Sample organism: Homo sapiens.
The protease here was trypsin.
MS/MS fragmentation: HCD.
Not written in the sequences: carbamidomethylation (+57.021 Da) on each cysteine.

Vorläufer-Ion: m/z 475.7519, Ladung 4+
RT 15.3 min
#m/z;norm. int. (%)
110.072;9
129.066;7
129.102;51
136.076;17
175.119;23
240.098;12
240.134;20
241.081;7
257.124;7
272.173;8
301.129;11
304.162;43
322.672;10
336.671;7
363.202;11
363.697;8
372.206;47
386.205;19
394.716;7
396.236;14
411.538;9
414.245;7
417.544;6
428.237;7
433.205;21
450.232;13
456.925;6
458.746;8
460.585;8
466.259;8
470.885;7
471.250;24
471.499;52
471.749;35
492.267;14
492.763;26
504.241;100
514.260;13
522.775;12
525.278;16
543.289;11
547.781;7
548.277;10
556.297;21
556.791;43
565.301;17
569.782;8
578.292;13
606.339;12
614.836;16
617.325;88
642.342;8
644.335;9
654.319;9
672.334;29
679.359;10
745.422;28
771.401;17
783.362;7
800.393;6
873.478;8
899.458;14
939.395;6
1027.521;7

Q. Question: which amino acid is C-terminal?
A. That is arginine (R).

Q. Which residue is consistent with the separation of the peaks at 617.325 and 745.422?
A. The residue matching the gap of 128.097 is lysine (K), residue mass 128.095.

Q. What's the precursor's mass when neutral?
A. Subtract 1.00728 from the m/z and multiply the result by 4: 1898.978 Da.

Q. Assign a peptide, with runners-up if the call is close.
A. RKEEEVQQQKLAEER
Reliability: 99%

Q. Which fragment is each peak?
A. {"175.119": "y1", "304.162": "y2", "433.205": "y3", "504.241": "y4", "617.325": "y5", "745.422": "y6", "873.478": "y7", "565.301": "y9 2+", "614.836": "y10 2+", "679.359": "y11 2+", "414.245": "b3", "543.289": "b4", "672.334": "b5", "336.671": "b5 2+", "771.401": "b6", "386.205": "b6 2+", "899.458": "b7", "450.232": "b7 2+", "1027.521": "b8", "514.260": "b8 2+", "578.292": "b9 2+", "642.342": "b10 2+", "466.259": "b11 3+", "428.237": "y7-H2O 2+", "492.267": "y8-H2O 2+", "492.763": "y8-NH3 2+", "556.297": "y9-H2O 2+", "556.791": "y9-NH3 2+", "396.236": "b3-H2O", "525.278": "b4-H2O", "654.319": "b5-H2O", "569.782": "b9-NH3 2+", "644.335": "a5", "471.250": "parent-H2O 4+", "471.499": "parent-NH3 4+", "257.124": "int. QQ", "471.749": "parent-NH3 4+ 13C"}

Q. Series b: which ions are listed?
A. b3, b4, b5, b6, b7, b8, b9, b10 and b11.

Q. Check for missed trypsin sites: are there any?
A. 3, namely after R1, K2 and K10.